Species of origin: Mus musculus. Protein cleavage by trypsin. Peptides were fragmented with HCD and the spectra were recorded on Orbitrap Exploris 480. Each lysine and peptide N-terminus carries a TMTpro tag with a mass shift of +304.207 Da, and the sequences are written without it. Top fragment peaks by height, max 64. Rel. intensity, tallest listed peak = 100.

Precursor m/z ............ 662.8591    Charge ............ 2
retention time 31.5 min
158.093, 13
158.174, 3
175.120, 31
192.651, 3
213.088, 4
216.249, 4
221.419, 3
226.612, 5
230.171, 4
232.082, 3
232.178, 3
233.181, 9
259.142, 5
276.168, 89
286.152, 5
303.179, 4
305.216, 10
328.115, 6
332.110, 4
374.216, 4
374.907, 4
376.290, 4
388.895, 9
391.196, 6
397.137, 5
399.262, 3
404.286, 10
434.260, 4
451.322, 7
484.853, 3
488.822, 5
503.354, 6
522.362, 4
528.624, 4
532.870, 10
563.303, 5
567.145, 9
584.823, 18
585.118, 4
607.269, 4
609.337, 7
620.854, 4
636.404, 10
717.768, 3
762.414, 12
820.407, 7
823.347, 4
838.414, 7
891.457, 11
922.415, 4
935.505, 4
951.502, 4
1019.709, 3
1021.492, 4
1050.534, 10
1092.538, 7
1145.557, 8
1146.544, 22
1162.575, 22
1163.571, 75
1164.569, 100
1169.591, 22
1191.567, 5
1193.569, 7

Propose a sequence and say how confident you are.
EETSSLAGAR (very high)

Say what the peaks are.
158.093 y1-NH3, 175.120 y1, 286.152 y3-NH3, 303.179 y3, 305.216 cleaved tag, 374.216 y4, 434.260 b1, 563.303 b2, 762.414 y8, 820.407 b5-H2O, 838.414 b5, 891.457 y9, 951.502 b6

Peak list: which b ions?
b1, b2, b5 and b6.